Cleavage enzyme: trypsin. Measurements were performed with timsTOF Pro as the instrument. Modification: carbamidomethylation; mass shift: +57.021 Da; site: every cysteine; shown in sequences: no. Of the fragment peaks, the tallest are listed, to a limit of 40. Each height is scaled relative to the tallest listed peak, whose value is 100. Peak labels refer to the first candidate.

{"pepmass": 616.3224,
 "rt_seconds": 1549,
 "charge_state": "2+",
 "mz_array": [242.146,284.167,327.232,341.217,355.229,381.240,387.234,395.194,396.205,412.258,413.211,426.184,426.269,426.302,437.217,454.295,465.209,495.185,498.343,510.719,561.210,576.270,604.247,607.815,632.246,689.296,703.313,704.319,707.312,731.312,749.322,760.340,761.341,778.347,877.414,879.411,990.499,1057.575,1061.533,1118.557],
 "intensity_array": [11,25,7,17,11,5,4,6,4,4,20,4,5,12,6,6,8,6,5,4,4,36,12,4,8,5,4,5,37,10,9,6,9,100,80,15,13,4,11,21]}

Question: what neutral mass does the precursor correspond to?
1230.630 Da, where the mass equals 2 times (m/z − 1.00728).

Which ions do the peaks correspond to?
778.347 y_6, 877.414 y_7, 707.312 y_5, 576.270 y_4, 284.167 y_2, 1118.557 y_10, 413.211 y_3, 341.217 int GALV, 990.499 y_8, 426.302 a_5, 242.146 b_3, 355.229 b_4, 1061.533 y_9, 465.209 int VAMY, 760.340 y_6-H2O, 395.194 y_3-H2O, 454.295 b_5, 495.185 int AMYE, 689.296 y_5-H2O, 561.210 int MYEH, 607.815 precursor-NH3(2+)

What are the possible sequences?
LGALVAMYEHK [almost certain]

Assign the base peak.
m/z 778.347 represents y_6, namely the last 6 residues (AMYEHK), charge 1+.

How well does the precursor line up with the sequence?
theoretical_mz=616.3288; error=-10.4 ppm.

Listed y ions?
y2, y3, y4, y5, y6, y7, y8, y9 and y10.